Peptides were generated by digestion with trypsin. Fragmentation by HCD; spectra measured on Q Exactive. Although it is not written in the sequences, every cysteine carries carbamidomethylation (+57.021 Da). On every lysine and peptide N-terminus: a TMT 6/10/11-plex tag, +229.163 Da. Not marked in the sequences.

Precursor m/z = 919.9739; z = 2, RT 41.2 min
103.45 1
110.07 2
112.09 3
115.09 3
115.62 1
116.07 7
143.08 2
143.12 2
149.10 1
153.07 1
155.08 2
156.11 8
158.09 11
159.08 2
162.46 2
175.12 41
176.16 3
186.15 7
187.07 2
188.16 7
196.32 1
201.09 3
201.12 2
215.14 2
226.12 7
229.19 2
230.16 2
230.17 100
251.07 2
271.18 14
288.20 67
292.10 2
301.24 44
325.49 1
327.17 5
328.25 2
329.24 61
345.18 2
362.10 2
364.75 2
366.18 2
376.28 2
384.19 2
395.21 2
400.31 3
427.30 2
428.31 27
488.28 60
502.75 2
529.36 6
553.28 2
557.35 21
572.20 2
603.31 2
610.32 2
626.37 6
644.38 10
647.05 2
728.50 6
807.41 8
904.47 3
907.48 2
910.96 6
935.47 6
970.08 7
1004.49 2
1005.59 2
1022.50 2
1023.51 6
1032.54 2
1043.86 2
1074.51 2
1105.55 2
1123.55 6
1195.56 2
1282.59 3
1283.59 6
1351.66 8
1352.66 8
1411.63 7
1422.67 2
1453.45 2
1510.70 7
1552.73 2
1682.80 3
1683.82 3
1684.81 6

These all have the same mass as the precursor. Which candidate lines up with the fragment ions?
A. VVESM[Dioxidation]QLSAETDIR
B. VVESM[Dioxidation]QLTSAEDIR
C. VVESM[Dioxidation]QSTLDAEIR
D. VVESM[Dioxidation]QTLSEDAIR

Candidate C: VVESM[Dioxidation]QSTLDAEIR. The counts of b and y ions that match are 14 for A, 15 for B, 19 for C and 15 for D.

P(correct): 0.90
Identified fragments: 175.12 is y1, 288.20 is y2, 488.28 is y4, 603.31 is y5, 904.47 is y8, 1032.54 is y9, 1195.56 is y10, 1282.59 is y11, 1411.63 is y12, 1510.70 is y13, 329.24 is b1, 428.31 is b2, 557.35 is b3, 644.38 is b4, 807.41 is b5, 935.47 is b6, 1022.50 is b7, 1123.55 is b8, 1351.66 is b10, 158.09 is y1-NH3, 271.18 is y2-NH3, 626.37 is b4-H2O, 1004.49 is b7-H2O, 301.24 is a1, 400.31 is a2, 529.36 is a3, 907.48 is a6, 910.96 is parent-H2O²⁺, 159.08 is internal DA-CO, 187.07 is internal DA, 201.09 is internal AE, 215.14 is internal TL, 251.07 is internal SM[Dioxidation], 292.10 is internal M[Dioxidation]Q, 112.09 is immonium R-NH3, 230.17 is intact tag, 1352.66 is b10 13C